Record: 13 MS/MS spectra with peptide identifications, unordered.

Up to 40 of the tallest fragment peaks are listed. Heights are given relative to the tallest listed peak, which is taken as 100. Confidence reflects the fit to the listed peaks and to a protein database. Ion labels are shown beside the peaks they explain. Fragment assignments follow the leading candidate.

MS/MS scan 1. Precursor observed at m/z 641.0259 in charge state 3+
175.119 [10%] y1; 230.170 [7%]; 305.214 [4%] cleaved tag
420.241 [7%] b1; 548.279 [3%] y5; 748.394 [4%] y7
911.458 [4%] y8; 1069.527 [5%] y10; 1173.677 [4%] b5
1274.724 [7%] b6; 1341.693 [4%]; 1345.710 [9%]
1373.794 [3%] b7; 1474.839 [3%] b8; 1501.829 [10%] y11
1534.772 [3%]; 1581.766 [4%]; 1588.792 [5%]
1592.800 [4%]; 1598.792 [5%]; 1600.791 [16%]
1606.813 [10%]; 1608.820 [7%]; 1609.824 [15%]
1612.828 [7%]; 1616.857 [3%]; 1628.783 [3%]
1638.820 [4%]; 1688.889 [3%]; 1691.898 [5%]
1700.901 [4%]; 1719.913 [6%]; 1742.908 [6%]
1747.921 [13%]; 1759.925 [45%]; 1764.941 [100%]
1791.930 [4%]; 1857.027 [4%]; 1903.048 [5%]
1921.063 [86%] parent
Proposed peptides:
1. [TMTpro]-DK[TMTpro]GTYTVTASNR | good, 90%
Monoisotopic mass: 1920.0562 Da; Precursor mass error: -0.2 ppm; Species: Python bivittatus; Measured neutral mass: 1920.056 Da; Stretches of unproven order: G3-T4, A9-N11

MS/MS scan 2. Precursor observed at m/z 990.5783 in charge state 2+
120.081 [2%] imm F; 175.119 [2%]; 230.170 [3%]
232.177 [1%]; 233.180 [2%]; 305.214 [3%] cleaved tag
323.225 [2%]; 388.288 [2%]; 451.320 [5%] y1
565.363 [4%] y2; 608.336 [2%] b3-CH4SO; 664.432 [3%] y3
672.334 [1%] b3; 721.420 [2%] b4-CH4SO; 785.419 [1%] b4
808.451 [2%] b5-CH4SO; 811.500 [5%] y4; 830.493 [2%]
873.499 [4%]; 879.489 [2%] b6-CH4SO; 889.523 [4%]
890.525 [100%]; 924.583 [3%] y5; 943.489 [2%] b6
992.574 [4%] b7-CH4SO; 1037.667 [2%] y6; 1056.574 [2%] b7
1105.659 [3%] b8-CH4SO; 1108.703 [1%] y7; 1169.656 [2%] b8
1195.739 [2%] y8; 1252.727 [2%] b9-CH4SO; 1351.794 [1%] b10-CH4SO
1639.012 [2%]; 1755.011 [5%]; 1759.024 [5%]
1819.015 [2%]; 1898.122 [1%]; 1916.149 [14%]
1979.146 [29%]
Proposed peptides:
1. [TMTpro]-M[Oxidation]GYLSALLFVNK[TMTpro] | good, 90%
Monoisotopic mass: 1979.1411 Da; Precursor mass error: +0.5 ppm; Species: Python bivittatus; Measured neutral mass: 1979.142 Da; Stretches of unproven order: M1-Y3

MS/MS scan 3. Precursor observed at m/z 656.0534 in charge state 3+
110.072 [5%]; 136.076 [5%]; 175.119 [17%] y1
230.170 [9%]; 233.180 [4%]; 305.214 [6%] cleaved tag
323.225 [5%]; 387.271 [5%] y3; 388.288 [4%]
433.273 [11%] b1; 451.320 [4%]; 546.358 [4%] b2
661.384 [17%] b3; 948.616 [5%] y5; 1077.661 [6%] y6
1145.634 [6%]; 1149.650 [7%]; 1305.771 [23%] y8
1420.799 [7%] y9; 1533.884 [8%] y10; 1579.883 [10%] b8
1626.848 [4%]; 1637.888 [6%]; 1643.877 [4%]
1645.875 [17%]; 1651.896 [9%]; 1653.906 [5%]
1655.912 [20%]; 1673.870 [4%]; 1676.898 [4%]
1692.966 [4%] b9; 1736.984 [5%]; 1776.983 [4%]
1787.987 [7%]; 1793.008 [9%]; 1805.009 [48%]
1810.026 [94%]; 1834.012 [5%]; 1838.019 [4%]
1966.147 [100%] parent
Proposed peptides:
1. [TMTpro]-QIDVEEK[TMTpro]EIVR | firm, 99%
Monoisotopic mass: 1965.1392 Da; Precursor mass error: -0.4 ppm; Species: Python bivittatus; Measured neutral mass: 1965.138 Da; Stretches of unproven order: V4-E5, K7-E8

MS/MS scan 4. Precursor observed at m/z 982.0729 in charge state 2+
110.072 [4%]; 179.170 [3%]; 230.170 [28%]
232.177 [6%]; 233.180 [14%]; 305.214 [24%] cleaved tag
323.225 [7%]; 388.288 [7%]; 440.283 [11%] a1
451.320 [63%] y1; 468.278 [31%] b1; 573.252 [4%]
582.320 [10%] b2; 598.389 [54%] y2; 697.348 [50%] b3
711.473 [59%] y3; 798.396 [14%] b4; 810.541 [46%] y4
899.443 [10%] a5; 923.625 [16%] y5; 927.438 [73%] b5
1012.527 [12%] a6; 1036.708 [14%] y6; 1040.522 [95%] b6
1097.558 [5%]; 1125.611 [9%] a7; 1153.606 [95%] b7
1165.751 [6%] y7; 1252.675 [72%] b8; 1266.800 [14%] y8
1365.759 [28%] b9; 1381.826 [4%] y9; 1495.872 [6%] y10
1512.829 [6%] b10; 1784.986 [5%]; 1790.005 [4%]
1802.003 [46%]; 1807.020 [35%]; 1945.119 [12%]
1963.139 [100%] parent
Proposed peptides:
1. [TMTpro]-YNDTELIVLFK[TMTpro] | firm, 99%
Monoisotopic mass: 1962.1323 Da; Precursor mass error: -0.5 ppm; Species: Python bivittatus; Measured neutral mass: 1962.131 Da; Stretches of unproven order: none

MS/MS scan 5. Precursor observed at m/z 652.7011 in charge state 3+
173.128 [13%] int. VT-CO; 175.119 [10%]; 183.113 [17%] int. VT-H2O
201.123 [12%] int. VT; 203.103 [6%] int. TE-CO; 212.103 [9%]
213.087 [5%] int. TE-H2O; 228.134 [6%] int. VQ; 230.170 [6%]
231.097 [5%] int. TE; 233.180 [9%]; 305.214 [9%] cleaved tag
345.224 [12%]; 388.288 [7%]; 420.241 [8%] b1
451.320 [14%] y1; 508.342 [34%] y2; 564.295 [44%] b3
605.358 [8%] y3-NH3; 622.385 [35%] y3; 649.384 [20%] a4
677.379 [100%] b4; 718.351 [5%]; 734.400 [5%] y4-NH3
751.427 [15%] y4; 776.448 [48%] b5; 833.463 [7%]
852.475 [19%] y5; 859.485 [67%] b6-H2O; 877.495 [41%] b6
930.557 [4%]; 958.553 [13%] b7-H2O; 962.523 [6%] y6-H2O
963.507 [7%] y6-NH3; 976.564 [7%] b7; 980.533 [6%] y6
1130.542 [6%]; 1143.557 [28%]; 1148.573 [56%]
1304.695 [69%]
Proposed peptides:
1. [TMTpro]-DSGIVTVQTENGK[TMTpro] | firm, 99%
Monoisotopic mass: 1955.0821 Da; Precursor mass error: -0.3 ppm; Species: Python bivittatus; Measured neutral mass: 1955.081 Da; Stretches of unproven order: S2-G3

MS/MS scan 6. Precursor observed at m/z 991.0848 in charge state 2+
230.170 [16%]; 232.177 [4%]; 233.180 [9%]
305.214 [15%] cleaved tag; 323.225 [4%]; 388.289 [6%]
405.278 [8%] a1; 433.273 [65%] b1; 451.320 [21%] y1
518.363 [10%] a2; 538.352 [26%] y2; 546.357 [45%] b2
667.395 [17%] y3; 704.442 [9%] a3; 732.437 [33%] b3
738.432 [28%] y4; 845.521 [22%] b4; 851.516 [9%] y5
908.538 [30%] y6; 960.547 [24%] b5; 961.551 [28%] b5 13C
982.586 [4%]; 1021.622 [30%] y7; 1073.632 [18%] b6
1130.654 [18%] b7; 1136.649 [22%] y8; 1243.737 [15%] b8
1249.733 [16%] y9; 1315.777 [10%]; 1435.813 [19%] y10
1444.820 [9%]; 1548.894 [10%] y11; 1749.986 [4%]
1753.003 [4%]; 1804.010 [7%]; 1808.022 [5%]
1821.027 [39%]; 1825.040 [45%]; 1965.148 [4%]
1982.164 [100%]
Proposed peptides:
1. [TMTpro]-QIWLDLGLAESK[TMTpro] | firm, 99%
Monoisotopic mass: 1980.1541 Da; Precursor mass error: +0.5 ppm; Species: Python bivittatus; Measured neutral mass: 1980.155 Da; Stretches of unproven order: none

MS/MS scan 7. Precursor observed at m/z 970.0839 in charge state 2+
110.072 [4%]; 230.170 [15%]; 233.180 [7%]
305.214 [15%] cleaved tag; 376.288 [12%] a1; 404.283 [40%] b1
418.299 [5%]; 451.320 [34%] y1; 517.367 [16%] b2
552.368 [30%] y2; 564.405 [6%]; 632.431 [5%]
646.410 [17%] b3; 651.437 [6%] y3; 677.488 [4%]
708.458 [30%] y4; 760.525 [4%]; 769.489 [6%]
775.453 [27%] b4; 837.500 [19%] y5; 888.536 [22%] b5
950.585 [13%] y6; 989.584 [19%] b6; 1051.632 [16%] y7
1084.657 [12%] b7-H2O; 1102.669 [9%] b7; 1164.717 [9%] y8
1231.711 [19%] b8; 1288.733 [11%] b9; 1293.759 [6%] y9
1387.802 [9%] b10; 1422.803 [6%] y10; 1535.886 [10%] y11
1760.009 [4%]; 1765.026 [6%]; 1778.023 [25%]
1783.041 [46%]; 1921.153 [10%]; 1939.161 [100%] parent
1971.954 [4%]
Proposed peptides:
1. [TMTpro]-VLEELTLEGVTK[TMTpro] | firm, 99%
Monoisotopic mass: 1938.1534 Da; Precursor mass error: -0.1 ppm; Species: Python bivittatus; Measured neutral mass: 1938.153 Da; Stretches of unproven order: none

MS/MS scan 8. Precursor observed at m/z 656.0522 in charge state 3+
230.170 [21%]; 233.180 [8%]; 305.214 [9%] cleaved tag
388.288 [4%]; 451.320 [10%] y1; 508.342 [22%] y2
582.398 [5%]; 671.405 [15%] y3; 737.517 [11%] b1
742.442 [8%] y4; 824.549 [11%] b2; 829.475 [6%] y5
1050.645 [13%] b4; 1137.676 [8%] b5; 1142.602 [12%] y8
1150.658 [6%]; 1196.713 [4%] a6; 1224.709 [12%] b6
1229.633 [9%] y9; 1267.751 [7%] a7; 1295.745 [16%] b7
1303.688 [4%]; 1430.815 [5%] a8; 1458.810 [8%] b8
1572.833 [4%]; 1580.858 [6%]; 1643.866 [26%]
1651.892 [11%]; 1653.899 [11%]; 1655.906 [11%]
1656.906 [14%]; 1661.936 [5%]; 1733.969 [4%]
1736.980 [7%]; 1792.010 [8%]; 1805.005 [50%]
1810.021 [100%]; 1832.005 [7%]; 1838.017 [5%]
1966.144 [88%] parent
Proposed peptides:
1. [TMTpro]-K[TMTpro]SPESSAYGK[TMTpro] | firm, 99%
Monoisotopic mass: 1965.1353 Da; Precursor mass error: -0.3 ppm; Species: Python bivittatus; Measured neutral mass: 1965.135 Da; Stretches of unproven order: P3-E4

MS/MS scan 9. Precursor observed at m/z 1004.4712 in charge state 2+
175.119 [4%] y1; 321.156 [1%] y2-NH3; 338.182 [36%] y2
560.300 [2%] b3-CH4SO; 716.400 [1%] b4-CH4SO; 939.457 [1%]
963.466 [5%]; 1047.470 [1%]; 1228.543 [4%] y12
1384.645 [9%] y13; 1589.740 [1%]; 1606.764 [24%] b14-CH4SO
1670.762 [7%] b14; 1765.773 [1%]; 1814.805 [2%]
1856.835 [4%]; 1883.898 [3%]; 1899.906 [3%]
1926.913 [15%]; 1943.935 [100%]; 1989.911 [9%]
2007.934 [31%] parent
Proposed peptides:
1. [TMTpro]-GM[Oxidation]DRPSSSASTASDYR | good, 90%
Monoisotopic mass: 2006.9288 Da; Precursor mass error: -0.5 ppm; Species: Python bivittatus; Measured neutral mass: 2006.928 Da; Stretches of unproven order: G1-D3, P5-D14

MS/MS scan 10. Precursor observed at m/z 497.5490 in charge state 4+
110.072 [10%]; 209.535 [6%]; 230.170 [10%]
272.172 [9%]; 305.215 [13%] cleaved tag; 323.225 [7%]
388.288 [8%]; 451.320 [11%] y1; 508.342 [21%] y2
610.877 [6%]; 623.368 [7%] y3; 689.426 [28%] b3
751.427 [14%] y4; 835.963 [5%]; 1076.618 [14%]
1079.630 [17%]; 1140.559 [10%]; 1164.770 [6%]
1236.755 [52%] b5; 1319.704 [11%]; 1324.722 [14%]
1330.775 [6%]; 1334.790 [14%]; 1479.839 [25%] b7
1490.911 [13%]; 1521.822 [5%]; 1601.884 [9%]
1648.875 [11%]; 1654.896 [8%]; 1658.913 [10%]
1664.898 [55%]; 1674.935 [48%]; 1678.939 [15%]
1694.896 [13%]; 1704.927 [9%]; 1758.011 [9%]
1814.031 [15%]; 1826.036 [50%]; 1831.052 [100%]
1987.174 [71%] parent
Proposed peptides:
1. [TMTpro]-RIDK[TMTpro]DQDGK[TMTpro] | firm, 99%
Monoisotopic mass: 1986.1680 Da; Precursor mass error: -0.5 ppm; Measured neutral mass: 1986.167 Da; Stretches of unproven order: R1-D3, K4-D5

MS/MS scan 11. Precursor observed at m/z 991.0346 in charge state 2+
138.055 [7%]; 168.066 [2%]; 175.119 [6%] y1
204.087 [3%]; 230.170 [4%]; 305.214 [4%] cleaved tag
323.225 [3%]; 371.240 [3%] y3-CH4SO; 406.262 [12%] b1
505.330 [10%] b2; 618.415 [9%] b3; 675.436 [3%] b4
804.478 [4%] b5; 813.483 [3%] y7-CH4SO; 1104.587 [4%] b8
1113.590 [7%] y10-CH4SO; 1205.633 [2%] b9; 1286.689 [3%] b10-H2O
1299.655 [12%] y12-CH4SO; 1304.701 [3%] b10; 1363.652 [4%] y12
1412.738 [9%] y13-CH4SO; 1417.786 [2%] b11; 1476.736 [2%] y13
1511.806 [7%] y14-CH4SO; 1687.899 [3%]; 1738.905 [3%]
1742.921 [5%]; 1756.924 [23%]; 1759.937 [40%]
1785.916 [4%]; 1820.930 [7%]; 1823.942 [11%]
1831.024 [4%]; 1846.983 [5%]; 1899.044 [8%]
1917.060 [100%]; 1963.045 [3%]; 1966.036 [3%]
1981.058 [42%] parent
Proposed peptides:
1. [TMTpro]-TVLGEGNETVIEM[Oxidation]LR | firm, 99%
Monoisotopic mass: 1980.0522 Da; Precursor mass error: +1.2 ppm; Species: Python bivittatus; Measured neutral mass: 1980.055 Da; Stretches of unproven order: G6-E8, E12-L14

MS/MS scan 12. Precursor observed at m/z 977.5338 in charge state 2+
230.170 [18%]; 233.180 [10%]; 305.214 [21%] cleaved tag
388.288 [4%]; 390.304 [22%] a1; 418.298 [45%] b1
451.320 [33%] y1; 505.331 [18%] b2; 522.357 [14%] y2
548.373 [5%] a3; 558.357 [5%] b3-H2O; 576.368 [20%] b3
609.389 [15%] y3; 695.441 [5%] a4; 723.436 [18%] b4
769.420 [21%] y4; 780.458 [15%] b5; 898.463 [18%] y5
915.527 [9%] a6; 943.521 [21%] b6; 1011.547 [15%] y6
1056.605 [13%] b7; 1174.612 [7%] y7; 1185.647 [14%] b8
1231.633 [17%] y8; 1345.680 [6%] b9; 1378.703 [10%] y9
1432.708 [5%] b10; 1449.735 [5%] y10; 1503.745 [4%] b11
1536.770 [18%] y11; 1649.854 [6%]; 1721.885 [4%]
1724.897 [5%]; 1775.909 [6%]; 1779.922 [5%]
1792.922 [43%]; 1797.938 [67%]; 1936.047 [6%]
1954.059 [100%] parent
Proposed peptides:
1. [TMTpro]-ISAFGYLEC[Carbamidomethyl]SAK[TMTpro] | firm, 99%
Monoisotopic mass: 1953.0527 Da; Precursor mass error: +0.2 ppm; Species: Python bivittatus; Measured neutral mass: 1953.053 Da; Stretches of unproven order: none

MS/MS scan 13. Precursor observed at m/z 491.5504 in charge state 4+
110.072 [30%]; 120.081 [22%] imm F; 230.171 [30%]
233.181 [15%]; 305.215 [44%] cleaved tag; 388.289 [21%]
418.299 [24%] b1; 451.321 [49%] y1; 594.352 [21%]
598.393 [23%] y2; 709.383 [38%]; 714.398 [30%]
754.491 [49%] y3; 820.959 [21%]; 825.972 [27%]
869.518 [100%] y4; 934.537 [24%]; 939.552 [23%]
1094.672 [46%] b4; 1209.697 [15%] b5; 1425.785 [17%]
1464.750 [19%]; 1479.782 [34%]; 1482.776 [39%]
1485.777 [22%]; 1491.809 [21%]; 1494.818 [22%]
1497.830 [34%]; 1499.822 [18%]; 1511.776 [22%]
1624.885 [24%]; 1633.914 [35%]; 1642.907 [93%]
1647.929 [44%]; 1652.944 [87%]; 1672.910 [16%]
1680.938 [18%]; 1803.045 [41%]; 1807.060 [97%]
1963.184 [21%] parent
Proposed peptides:
1. [TMTpro]-LK[TMTpro]EDDRFK[TMTpro] | firm, 99%
Monoisotopic mass: 1962.1720 Da; Precursor mass error: +0.3 ppm; Species: Python bivittatus; Measured neutral mass: 1962.172 Da; Stretches of unproven order: K2-D4

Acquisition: Organism of origin: Python bivittatus. Protein digestion was performed with trypsin. The instrument used was Q Exactive HF-X. Fragments with a clear isotope pattern were recalculated as singly charged ions.